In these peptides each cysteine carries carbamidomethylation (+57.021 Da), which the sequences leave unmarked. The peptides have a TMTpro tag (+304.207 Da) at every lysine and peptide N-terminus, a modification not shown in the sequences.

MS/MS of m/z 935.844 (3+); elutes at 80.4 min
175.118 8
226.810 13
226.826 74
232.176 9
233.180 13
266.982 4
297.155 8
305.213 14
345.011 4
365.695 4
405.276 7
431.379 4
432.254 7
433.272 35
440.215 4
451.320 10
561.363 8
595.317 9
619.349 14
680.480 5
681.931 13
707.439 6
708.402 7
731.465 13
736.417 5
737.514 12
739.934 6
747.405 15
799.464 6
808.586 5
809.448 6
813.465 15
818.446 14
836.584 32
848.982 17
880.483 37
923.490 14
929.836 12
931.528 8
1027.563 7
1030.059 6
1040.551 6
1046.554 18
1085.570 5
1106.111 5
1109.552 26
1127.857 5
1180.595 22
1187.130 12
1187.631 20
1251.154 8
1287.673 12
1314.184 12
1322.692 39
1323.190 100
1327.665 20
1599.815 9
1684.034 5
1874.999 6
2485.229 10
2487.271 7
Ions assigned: y1 (175.12); cleaved tag (305.21); a1 (405.28); y4 (432.25); b1 (433.27); y5 (595.32); b2 (619.35); y6 (708.40); b7(2+) (739.93); b3 (747.41); y7 (809.45); b8(2+) (813.47); b4 (818.45); b9(2+) (848.98); y13(2+) (880.48); y8 (923.49); prec-H2O(3+) (929.84); b5 (931.53); y16(2+) (1030.06); b13-H2O(2+) (1040.55); b6 (1046.55); y17-NH3(2+) (1085.57); b14(2+) (1106.11); y10 (1109.55); y11 (1180.60); y18(2+) (1187.13); b15(2+) (1187.63); b17-NH3(2+) (1251.15); y12 (1327.67); y14 (1875.00)
Match: QWQAIDKFAGENTIYGSIR 99%
Calculated mass: 2804.5107 Da
Explained intensity: 47%
Bond coverage: 15 of 18
Order not shown by the fragments: G10-E11, G16-I18

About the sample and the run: The digestion used trypsin. Tandem mass spectra were obtained on Orbitrap Fusion Lumos.